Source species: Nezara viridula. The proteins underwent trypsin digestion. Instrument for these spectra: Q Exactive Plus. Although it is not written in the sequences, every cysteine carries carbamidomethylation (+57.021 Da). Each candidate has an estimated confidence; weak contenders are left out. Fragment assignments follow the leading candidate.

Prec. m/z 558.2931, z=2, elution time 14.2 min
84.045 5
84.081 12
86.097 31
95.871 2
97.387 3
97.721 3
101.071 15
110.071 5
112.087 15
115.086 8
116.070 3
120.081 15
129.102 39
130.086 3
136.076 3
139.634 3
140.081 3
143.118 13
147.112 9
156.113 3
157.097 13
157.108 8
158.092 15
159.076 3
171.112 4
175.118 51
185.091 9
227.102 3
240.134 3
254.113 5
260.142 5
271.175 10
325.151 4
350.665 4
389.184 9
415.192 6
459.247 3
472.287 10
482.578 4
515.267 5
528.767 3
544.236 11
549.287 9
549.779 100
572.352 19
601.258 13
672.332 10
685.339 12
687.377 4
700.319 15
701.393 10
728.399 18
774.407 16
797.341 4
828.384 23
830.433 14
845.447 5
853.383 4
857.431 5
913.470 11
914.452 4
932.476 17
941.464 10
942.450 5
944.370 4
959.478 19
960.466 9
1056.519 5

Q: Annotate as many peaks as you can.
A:
549.779	precursor-NH3^2+
175.118	y1
129.102	internal GV-CO
86.097	imm. L/I
828.384	b7
572.352	y5
959.478	y8
158.092	y1-NH3
700.319	b6
101.071	imm. Q
112.087	imm. R-NH3
830.433	y7
601.258	b5
157.097	internal GV
913.470	a8
544.236	b4
941.464	b8
271.175	y2-NH3
701.393	y6
672.332	a6
549.287	precursor-H2O^2+
157.108	y1-H2O
415.192	b3
942.450	y8-NH3
84.045	imm. E-H2O
350.665	b6^2+

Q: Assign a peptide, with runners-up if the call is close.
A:
- REEEGVQLR	99%

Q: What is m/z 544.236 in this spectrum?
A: Ion b4 is the peak at m/z 544.236: the first 4 residues (REEE), charge 1+.

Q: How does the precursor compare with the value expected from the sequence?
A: m/z calculated: 558.2938. Resulting error: -1.3 ppm.